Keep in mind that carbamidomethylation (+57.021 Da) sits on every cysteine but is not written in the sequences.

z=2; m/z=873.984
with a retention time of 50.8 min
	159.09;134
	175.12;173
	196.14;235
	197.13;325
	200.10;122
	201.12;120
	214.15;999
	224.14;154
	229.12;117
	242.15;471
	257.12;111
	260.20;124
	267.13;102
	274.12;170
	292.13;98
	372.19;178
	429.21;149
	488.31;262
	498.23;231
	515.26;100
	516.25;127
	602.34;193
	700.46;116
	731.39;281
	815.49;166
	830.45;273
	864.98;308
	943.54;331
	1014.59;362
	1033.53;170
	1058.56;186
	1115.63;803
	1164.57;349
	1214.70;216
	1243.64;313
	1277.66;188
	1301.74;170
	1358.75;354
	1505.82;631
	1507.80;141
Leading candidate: QIFGSVTAQDLVDIIK (confidence 0.99)
PTMs: none; Formula: C79H131N19O25; Bond coverage: 11 of 15; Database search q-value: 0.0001; Measured neutral mass: 1745.953 Da
Marked peaks: 200.10 [int. AQ], 201.12 [int. VT], 214.15 [a2], 224.14 [b2-H2O], 229.12 [int. DL], 242.15 [b2], 260.20 [y2], 274.12 [int. FGS-H2O], 292.13 [int. FGS], 372.19 [b3-NH3], 429.21 [b4-NH3], 488.31 [y4], 515.26 [b5-H2O], 516.25 [b5-NH3], 700.46 [y6], 815.49 [y7], 864.98 [p-H2O++], 943.54 [y8], 1014.59 [y9], 1115.63 [y10], 1214.70 [y11], 1301.74 [y12], 1358.75 [y13], 1505.82 [y14]

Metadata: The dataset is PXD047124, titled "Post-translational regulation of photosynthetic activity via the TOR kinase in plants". Organism: Nicotiana benthamiana. Protease used: trypsin. Fragmentation by HCD; spectra measured on Q Exactive.